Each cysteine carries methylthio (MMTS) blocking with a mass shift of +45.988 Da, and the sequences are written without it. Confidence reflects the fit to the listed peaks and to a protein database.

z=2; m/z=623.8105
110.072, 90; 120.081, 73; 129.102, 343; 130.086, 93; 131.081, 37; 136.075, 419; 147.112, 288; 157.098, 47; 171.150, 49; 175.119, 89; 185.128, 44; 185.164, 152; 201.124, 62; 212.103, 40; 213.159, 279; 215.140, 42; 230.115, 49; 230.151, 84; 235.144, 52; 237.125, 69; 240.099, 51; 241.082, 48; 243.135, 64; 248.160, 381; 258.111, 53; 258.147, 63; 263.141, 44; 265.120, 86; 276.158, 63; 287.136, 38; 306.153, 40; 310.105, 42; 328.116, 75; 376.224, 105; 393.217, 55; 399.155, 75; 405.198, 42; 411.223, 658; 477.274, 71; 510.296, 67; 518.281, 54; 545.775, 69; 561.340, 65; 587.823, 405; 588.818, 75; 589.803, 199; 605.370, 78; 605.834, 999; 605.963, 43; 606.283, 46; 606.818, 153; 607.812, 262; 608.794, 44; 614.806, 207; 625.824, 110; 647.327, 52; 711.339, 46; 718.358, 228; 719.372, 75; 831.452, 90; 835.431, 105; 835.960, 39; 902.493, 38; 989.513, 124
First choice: QESAIAELEEK
P(correct): 99%
Modified residues: none
Monoisotopic mass: 1245.6089 Da
Error: -1.9 ppm
Matched intensity: 26%
Bond coverage: 9 of 10
Observed mass: 1245.606 Da
Stretches of unproven order: Q1-E2
Assignments:
129.102  y1-H2O
147.112  y1
718.358  y6
614.806  p-H2O(2+)
989.513  y9
130.086  y1-NH3
831.452  y7
399.155  b4-NH3
328.116  b3-NH3
276.158  y2
258.147  y2-H2O
518.281  y4
258.111  b2
647.327  y5
240.099  b2-H2O
230.115  a2
241.082  b2-NH3
711.339  b7-H2O
405.198  y3
902.493  y8

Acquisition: Proteolysis: trypsin. These are HCD spectra acquired on Orbitrap Exploris 480.